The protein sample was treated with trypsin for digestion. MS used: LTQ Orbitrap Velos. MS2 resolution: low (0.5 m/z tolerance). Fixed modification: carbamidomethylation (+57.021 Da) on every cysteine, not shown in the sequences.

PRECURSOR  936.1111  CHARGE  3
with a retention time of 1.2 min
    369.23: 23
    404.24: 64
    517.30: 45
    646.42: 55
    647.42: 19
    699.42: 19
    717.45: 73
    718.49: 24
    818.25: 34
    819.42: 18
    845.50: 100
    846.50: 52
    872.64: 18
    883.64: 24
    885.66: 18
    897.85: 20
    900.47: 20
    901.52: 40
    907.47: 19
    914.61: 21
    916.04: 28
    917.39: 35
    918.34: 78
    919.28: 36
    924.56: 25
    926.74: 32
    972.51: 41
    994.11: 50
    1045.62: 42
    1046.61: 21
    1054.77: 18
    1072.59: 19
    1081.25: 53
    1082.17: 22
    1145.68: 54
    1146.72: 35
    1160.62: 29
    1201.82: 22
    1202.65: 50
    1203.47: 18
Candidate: ELAVQSANSTNSQ(+0.98)SDLDSIQAEITQR - 0.50 / ELAVQSANSTN(+0.98)SQSDLDSIQAEITQR - 0.15 / ELAVQSAN(+0.98)STNSQSDLDSIQAEITQR - 0.10 / none of these - 0.25
Localization is not certain.
Annotated peaks (top candidate):
| m/z | ion |
|---|---|
| 404.24 | y3 |
| 517.30 | y4 |
| 646.42 | y5 |
| 717.45 | y6 |
| 845.50 | y7 |
| 1045.62 | y9 |
| 1160.62 | y10 |
| 1054.77 | y19++ |
| 699.42 | b7 |
| 900.47 | b9 |
| 1202.65 | b12 |
| 1081.25 | b21++ |
| 1145.68 | b22++ |
| 916.04 | b18-H2O++ |
| 972.51 | b19-H2O++ |
| 647.42 | y5 13C |
| 718.49 | y6 13C |
| 1046.61 | y9 13C |
| 1203.47 | b12 13C |